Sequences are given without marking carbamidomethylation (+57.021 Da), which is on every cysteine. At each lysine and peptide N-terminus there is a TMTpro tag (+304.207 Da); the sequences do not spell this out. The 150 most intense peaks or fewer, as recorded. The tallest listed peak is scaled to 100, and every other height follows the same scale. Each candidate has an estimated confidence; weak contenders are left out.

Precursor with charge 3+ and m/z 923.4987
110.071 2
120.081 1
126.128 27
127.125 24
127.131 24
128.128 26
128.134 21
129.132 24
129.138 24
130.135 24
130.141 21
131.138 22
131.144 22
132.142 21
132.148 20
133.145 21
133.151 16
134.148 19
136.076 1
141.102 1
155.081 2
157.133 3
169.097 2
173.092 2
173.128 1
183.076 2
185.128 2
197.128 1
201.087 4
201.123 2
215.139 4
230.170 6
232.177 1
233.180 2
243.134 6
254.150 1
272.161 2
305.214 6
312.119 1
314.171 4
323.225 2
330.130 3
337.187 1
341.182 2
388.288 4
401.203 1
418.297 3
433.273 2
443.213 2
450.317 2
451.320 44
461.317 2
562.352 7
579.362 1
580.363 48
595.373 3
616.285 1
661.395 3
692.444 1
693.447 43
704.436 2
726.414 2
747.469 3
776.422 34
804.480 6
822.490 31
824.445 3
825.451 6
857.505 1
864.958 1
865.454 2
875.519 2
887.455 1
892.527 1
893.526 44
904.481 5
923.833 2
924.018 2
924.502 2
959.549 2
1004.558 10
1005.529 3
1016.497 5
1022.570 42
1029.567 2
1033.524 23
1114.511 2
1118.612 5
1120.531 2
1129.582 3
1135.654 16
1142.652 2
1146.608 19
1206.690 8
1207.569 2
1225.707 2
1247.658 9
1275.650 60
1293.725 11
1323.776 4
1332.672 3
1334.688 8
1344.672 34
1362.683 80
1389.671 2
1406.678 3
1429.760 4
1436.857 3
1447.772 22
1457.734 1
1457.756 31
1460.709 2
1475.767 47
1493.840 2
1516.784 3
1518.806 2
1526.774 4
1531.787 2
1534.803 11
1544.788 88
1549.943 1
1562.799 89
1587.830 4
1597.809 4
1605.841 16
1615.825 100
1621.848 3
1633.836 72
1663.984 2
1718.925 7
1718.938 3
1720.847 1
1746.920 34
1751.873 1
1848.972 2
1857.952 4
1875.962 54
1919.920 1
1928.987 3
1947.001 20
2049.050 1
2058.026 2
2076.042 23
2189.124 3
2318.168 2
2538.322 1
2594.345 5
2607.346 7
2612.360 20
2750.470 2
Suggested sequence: RAEDQELESLSAIEAELEK
Probability correct: 99%
Next best: nothing close
Modifications: only the fixed ones | Formula: C106[13C]14H200N26[15N]4O43 | Theoretical neutral mass: 2767.4737 Da | Precursor mass error: +0.2 ppm | Cleavages seen: 17 of 18 | Protein: Chromogranin-A (Chga, P10354) | Position in protein: 437-455 | Species: Rattus norvegicus | Measured neutral mass: 2767.474 Da
Annotated peaks:
ion	m/z
reporter ion	126.128
reporter ion	127.125
reporter ion	127.131
reporter ion	128.128
reporter ion	128.134
reporter ion	129.132
reporter ion	129.138
reporter ion	130.135
reporter ion	130.141
reporter ion	131.138
reporter ion	131.144
reporter ion	132.142
reporter ion	132.148
reporter ion	133.145
reporter ion	133.151
reporter ion	134.148
int AI-CO	157.133
int AE-CO	173.092
int SL-CO	173.128
int AE-H2O	183.076
int AI	185.128
int AE	201.087
int SL	201.123
int EL-CO	215.139
int EL	243.134
int LSA-H2O	254.150
int LSA	272.161
intact tag	305.214
int EAE-H2O	312.119
int AIE	314.171
int EAE	330.130
int SAIE	401.203
int IEAE	443.213
y1	451.320
b1	461.317
y2-H2O	562.352
y2	580.363
b3	661.395
y3	693.447
b4	776.422
y4-H2O	804.480
y4	822.490
b13-H2O^2+	864.958
b13-NH3^2+	865.454
y5-H2O	875.519
b5-NH3	887.455
y5	893.526
b5	904.481
y6-H2O	1004.558
a6	1005.529
b6-NH3	1016.497
y6	1022.570
b6	1033.524
a7	1118.612
b7-NH3	1129.582
y7	1135.654
b7	1146.608
y8	1206.690
a8	1247.658
b8	1275.650
y9	1293.725
a9	1334.688
b9-H2O	1344.672
b9	1362.683
a10	1447.772
b10-H2O	1457.756
b10	1475.767
y11	1493.840
a11	1534.803
b11-H2O	1544.788
b11	1562.799
y12-NH3	1605.841
b12-H2O	1615.825
b12	1633.836
a13	1718.925
y13-NH3	1718.938
b13	1746.920
b14-H2O	1857.952
b14	1875.962
b15-H2O	1928.987
b15	1947.001
b16-H2O	2058.026
b16	2076.042
b17	2189.124
b18	2318.168

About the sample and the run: The sample under study is from Rattus norvegicus. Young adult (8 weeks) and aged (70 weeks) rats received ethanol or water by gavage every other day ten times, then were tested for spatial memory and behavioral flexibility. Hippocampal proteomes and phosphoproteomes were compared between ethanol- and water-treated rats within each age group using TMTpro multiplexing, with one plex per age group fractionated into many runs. Conditions of this sample: material: hippocampus; time: young adult (8 weeks old at start); tmt mix: ethanol gavage and water gavage rats; fraction: 10. enzyme=trypsin. Spectra were acquired on Q Exactive HF.